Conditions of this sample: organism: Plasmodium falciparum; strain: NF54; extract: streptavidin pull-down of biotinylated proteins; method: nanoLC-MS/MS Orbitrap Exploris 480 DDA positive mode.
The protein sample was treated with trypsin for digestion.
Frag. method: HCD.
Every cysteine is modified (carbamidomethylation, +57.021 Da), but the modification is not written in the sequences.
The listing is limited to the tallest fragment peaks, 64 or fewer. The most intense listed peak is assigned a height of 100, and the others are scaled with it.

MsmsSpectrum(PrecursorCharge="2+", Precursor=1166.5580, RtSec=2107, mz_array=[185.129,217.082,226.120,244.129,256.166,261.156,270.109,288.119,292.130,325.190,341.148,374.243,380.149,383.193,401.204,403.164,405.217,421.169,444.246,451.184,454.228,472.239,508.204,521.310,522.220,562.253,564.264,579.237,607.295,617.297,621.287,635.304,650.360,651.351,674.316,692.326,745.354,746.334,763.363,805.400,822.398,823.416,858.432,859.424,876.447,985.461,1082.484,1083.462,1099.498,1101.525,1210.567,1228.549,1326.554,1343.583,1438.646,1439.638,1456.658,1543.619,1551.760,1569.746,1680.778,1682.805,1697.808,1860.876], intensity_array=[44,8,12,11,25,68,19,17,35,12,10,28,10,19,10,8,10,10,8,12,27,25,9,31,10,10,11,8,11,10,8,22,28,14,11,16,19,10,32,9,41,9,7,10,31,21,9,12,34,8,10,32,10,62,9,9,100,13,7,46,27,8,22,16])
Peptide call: ALASEYQILDENYGDEFINK 99%
Mods: none
Molecular formula: C104H154N24O37
Precursor error: +4.6 ppm
Bond coverage: 15 of 19
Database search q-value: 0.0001
Precursor neutral mass: 2331.101 Da
Fragment matches:
  1456.658 y12
  261.156 y2
  1343.583 y11
  1569.746 y13
  185.129 b2
  822.398 y7
  292.130 internal-YQ
  1099.498 y9
  763.363 b7
  1228.549 y10
  876.447 b8
  521.310 y4
  374.243 y3
  650.360 y5
  454.228 b5-18
  1680.778 y14-17
  472.239 b5
  256.166 b3
  635.304 b6
  1697.808 y14
  985.461 y8
  270.109 internal-ASE-18
  745.354 b7-18
  288.119 internal-ASE
  1860.876 y15
  451.184 internal-ASEY
  325.190 b4-18
  244.129 y2-17
  380.149 internal-SEY
  746.334 b7-17
  401.204 internal-LASE
  1326.554 y11-17
  405.217 internal-YQI
  421.169 internal-EYQ
  859.424 b8-17
  617.297 b6-18
  508.204 internal-SEYQ
  1439.638 y12-17
  1438.646 y12-18
  1082.484 y9-17
  217.082 internal-SE
  444.246 a5
  403.164 internal-EYQ-18
  858.432 b8-18